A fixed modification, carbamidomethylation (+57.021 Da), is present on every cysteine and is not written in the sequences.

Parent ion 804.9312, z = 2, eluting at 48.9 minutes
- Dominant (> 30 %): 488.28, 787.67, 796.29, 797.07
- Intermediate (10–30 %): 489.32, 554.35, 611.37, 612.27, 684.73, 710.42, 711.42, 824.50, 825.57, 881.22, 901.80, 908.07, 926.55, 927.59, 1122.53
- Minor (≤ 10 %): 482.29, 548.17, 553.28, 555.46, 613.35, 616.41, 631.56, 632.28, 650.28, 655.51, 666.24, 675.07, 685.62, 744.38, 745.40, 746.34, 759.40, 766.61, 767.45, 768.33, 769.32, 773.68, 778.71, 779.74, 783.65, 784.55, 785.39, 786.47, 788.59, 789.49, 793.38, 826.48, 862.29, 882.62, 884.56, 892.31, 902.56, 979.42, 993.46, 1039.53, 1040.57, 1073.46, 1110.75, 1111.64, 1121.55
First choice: QLAGEALTDVGHIER (0.99)
Mods: none
Calculated monoisotopic mass: 1607.8267 Da
Share of listed intensity explained: 37%
Residues whose order the peaks leave open: Q1-E5, H12-R15
Fragment annotation:
* 796.29 = parent-H2O++
* 710.42 = y6
* 926.55 = y8
* 611.37 = y5
* 825.57 = y7
* 927.59 = y8 isotope
* 711.42 = y6 isotope
* 554.35 = y4
* 784.55 = b8
* 1039.53 = y9
* 553.28 = b6-NH3
* 482.29 = b5-NH3
* 1110.75 = y10
* 826.48 = y7 isotope
* 1040.57 = y9 isotope
* 785.39 = b8 isotope

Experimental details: The digest was prepared with trypsin. The spectra come from Orbitrap Fusion, and fragmentation was by CID. Fragments were measured at unit resolution, so match them within 0.5 m/z.